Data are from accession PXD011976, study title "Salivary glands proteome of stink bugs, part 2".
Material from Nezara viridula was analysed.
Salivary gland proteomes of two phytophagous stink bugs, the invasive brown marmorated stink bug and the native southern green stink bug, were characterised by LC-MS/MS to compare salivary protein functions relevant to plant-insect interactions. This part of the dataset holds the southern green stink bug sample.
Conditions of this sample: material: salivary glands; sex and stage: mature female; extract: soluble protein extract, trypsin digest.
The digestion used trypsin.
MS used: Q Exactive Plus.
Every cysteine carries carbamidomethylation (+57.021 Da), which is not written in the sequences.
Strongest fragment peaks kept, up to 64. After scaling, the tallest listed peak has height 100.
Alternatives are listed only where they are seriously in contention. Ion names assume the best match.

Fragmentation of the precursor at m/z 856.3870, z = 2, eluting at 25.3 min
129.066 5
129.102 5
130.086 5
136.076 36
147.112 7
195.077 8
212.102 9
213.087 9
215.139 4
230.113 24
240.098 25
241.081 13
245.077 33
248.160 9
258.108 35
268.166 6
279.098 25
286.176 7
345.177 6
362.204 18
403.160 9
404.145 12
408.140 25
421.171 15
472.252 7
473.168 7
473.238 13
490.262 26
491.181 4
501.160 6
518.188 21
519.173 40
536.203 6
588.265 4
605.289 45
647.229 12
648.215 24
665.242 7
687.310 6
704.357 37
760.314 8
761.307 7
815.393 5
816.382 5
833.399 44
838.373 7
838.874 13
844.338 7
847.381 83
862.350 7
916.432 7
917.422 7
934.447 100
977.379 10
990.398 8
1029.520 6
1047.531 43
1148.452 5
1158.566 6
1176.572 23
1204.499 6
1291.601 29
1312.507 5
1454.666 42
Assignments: 147.112 y_1 | 248.160 y_2 | 362.204 y_3 | 490.262 y_4 | 605.289 y_5 | 704.357 y_6 | 833.399 y_7 | 934.447 y_8 | 1047.531 y_9 | 1176.572 y_10 | 1291.601 y_11 | 1454.666 y_12 | 258.108 b_2 | 421.171 b_3 | 536.203 b_4 | 665.242 b_5 | 129.102 y_1-H2O | 130.086 y_1-NH3 | 345.177 y_3-NH3 | 472.252 y_4-H2O | 473.238 y_4-NH3 | 588.265 y_5-NH3 | 815.393 y_7-H2O | 916.432 y_8-H2O | 917.422 y_8-NH3 | 1029.520 y_9-H2O | 1158.566 y_10-H2O | 240.098 b_2-H2O | 241.081 b_2-NH3 | 403.160 b_3-H2O | 404.145 b_3-NH3 | 518.188 b_4-H2O | 519.173 b_4-NH3 | 647.229 b_5-H2O | 648.215 b_5-NH3 | 760.314 b_6-H2O | 862.350 b_7-NH3 | 990.398 b_8-H2O | 1204.499 b_10-H2O | 230.113 a_2 | 847.381 p-H2O^2+ | 215.139 internal-LT | 245.077 internal-DE | 279.098 internal-YD | 408.140 internal-EYD | 136.076 immonium Y
Peptide: QEYDELTEVDQNTK
Confidence: 99%
Modifications: none | Elemental formula: C71H110N18O31 | Calculated mass: 1710.7584 Da | Matched intensity: 89% | Bond coverage: 12 of 13 | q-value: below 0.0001 | Protein's organism: Nezara viridula